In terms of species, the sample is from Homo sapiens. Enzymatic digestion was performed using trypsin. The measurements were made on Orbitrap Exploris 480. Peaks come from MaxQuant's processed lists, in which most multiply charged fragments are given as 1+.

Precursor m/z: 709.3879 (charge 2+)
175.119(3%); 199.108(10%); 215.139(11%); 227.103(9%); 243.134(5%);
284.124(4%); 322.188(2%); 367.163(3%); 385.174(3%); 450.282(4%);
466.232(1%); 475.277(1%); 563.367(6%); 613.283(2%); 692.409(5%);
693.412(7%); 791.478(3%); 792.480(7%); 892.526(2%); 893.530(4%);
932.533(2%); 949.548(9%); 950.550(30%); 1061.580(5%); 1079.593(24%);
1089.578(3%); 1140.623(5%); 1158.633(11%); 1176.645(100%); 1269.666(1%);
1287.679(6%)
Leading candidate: LEPEGTVEIKFR
Posterior probability: 99%
Chemical formula: C64H104N16O20; Calculated monoisotopic mass: 1416.7613 Da; Bond coverage: 9 of 11; Precursor neutral mass: 1416.761 Da; Termini: one end was not made by the enzyme
Peak identities:
m/z 175.119: y1
m/z 215.139: a2
m/z 243.134: b2
m/z 284.124: internal PEG
m/z 322.188: y2
m/z 385.174: internal PEGT
m/z 450.282: y3
m/z 475.277: y8^2+
m/z 563.367: y4
m/z 613.283: internal PEGTVE
m/z 692.409: y5
m/z 791.478: y6
m/z 892.526: y7
m/z 949.548: y8